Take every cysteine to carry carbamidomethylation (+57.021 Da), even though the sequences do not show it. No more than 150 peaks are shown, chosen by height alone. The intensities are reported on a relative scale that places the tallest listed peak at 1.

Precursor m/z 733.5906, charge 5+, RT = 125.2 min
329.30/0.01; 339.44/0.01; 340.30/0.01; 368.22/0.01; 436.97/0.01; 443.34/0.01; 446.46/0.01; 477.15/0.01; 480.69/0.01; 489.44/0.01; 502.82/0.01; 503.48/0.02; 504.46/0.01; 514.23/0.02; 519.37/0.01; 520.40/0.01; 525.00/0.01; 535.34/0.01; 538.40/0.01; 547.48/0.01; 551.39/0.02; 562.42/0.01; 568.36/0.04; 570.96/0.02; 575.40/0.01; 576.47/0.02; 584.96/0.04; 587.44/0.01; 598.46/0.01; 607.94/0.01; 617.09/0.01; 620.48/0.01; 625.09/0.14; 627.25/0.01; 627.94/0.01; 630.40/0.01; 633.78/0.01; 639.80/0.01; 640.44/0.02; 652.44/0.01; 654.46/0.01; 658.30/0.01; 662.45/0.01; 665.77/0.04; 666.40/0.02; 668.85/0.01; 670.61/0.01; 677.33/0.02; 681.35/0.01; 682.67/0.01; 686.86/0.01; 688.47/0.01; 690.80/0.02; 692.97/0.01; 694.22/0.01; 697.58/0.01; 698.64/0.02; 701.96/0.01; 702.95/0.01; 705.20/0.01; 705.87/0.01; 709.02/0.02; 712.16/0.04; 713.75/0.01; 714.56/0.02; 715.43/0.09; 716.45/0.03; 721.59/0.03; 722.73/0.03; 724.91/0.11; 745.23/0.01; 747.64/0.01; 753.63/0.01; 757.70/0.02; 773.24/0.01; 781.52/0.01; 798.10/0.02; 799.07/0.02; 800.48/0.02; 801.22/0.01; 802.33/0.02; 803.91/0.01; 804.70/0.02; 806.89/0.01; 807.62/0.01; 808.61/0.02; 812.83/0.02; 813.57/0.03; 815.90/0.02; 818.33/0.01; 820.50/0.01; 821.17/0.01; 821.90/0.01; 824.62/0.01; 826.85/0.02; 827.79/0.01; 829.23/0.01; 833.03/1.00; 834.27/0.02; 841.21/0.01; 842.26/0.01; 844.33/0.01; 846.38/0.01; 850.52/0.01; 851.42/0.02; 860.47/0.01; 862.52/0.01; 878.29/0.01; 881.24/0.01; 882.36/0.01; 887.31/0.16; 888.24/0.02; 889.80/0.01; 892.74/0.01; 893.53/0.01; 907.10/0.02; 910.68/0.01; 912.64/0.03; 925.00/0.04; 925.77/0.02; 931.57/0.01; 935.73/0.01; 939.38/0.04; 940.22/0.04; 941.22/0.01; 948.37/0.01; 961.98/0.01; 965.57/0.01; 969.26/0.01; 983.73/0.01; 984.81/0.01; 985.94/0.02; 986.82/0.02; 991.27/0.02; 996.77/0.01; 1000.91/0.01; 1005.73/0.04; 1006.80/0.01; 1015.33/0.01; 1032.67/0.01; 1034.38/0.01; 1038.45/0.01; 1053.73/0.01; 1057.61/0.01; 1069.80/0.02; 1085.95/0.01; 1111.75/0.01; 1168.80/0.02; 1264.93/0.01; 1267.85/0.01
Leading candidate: K[Label:13C(6)15N(2)]VVNEVSQLYPEVTVNHLLVDACSMHLITNPK[Label:13C(6)15N(2)]
Assignment confidence: 45%
Competing matches: n/a
Assigned peaks:
* 503.48 = b9++
* 584.96 = b10++
* 677.33 = b6
* 798.10 = b14++
* 833.03 = y22+++
* 887.31 = y23+++
* 925.00 = y24+++
* 985.94 = y17++
* 1005.73 = b9
* 1006.80 = b9 isotope
* 1168.80 = b10

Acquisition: The analysed material came from Staphylococcus aureus subsp. aureus str. Newman. Protease: trypsin. How were the ions fragmented? By CID. Fragments were measured at unit resolution, so match them within 0.5 m/z.